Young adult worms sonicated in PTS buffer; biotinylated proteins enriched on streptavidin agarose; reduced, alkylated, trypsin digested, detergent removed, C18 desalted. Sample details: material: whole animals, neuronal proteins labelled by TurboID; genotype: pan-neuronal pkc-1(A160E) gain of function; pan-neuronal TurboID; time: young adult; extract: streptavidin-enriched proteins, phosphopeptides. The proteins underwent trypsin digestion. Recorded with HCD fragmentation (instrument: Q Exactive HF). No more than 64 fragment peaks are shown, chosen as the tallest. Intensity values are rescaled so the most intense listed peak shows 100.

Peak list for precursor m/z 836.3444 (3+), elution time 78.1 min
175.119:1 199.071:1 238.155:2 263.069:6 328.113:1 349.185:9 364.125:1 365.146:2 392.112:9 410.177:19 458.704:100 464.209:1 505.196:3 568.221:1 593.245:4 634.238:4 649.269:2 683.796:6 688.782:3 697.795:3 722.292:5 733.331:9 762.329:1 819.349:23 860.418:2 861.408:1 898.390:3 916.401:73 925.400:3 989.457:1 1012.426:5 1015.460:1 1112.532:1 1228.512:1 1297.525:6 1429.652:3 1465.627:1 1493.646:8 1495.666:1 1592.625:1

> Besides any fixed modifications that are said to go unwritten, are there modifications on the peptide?
Yes. The peptide carries the following: oxidation on M1 and phosphorylation on S11.

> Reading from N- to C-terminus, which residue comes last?
R, that is, arginine.

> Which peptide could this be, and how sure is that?
M(+15.99)DELEKYSSES(+79.97)PVPPEEDSSR
Probability: 95%
Close rivals: M(+15.99)DELEKYSS(+79.97)ESPVPPEEDSSR (confidence 5%)

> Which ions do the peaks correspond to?
m/z 175.119: y1
m/z 199.071: b2-CH4SO
m/z 263.069: b2
m/z 328.113: b3-CH4SO
m/z 349.185: y3
m/z 364.125: int(S(+79.97)PV)
m/z 392.112: b3
m/z 410.177: y7^2
m/z 458.704: y8^2
m/z 464.209: y4
m/z 505.196: b4
m/z 568.221: int(PPEED)
m/z 593.245: y5
m/z 634.238: b5
m/z 649.269: b11-H3PO4^2
m/z 697.795: b12-H3PO4^2
m/z 722.292: y6
m/z 762.329: b6
m/z 819.349: y7
m/z 898.390: y8-H2O
m/z 916.401: y8
m/z 925.400: b7
m/z 1012.426: b8
m/z 1015.460: y9
m/z 1112.532: y10
m/z 1228.512: b10
m/z 1297.525: b11-H3PO4
m/z 1493.646: b13-H3PO4

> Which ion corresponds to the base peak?
The ion y8^2 accounts for m/z 458.704: the last 8 residues (PPEEDSSR), charge 2+.

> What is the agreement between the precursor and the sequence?
The m/z should be 836.3438 in theory, so the error is +0.8 ppm.